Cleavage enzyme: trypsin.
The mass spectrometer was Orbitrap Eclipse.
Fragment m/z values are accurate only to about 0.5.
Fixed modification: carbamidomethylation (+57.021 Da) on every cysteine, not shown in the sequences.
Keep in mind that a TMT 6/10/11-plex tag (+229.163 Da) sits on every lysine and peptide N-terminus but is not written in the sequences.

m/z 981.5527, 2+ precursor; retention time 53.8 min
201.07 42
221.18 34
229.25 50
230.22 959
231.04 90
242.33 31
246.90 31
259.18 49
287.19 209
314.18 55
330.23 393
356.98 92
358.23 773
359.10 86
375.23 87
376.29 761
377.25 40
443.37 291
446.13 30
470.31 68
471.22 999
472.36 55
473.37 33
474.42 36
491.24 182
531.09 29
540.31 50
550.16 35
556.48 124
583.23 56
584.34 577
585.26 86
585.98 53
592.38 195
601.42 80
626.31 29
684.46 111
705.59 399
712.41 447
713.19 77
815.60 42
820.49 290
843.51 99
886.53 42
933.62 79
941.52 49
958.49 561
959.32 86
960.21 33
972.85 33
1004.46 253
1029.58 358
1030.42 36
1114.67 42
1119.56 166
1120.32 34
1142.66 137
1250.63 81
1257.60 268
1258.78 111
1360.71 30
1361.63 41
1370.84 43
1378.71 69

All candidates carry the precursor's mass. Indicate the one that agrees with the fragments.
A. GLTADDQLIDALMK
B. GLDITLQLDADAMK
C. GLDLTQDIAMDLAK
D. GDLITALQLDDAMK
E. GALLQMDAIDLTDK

(E)

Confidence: confident, 99%
Annotation:
| m/z | ion |
|---|---|
| 259.18 | a(1) |
| 287.19 | b(1) |
| 330.23 | a(2) |
| 358.23 | b(2) |
| 359.10 | b(2) iso1 |
| 376.29 | y(1) |
| 377.25 | y(1) iso1 |
| 443.37 | a(3) |
| 471.22 | b(3) |
| 472.36 | b(3) iso1 |
| 474.42 | y(2)-NH3 |
| 491.24 | y(2) |
| 556.48 | a(4) |
| 584.34 | b(4) |
| 585.26 | b(4) iso1 |
| 592.38 | y(3) |
| 684.46 | a(5) |
| 705.59 | y(4) |
| 712.41 | b(5) |
| 815.60 | a(6) |
| 820.49 | y(5) |
| 843.51 | b(6) |
| 933.62 | y(6) |
| 941.52 | b(7)-NH3 |
| 958.49 | b(7) |
| 959.32 | b(7) iso1 |
| 1004.46 | y(7) |
| 1029.58 | b(8) |
| 1030.42 | b(8) iso1 |
| 1114.67 | a(9) |
| 1119.56 | y(8) |
| 1142.66 | b(9) |
| 1250.63 | y(9) |
| 1257.60 | b(10) |
| 1258.78 | b(10) iso1 |
| 1360.71 | y(10)-H2O |
| 1361.63 | y(10)-NH3 |
| 1370.84 | b(11) |
| 1378.71 | y(10) |